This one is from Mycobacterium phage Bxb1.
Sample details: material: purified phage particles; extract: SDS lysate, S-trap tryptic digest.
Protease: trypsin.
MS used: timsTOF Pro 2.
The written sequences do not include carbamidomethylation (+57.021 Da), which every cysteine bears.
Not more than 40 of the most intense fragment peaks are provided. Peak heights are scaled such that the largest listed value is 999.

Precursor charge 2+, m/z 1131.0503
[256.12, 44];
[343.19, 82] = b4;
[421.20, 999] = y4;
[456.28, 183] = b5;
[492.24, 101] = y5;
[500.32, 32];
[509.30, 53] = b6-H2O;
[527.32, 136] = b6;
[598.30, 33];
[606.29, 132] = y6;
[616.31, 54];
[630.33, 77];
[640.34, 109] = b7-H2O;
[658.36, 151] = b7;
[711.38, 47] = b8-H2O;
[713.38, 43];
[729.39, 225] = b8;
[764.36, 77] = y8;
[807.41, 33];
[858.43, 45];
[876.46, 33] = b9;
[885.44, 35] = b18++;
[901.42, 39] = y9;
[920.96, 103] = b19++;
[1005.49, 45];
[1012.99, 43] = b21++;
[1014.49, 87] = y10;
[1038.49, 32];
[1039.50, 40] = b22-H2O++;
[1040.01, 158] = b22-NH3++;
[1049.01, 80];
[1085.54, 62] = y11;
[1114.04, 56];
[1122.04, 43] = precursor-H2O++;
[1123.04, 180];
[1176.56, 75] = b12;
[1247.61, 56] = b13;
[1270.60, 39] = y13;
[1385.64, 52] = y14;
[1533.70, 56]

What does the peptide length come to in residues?
Residue count: 23.

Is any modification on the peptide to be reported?
Negative.

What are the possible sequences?
#1 VATAIAMAFDNAALHGTNAPSAF - almost certain, 99%

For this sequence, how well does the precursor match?
The mass error is -3.8 ppm, as the calculated m/z is 1131.0546.

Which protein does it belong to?
Major capsid protein (14, Q9B0A7), residues 117 to 139.

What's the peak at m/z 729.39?
The signal at m/z 729.39 is annotated b8: the first 8 residues (VATAIAMA), charge 1+.

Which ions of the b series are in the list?
b4, b5, b6, b7, b8, b9, b12, b13, b18, b19 and b21.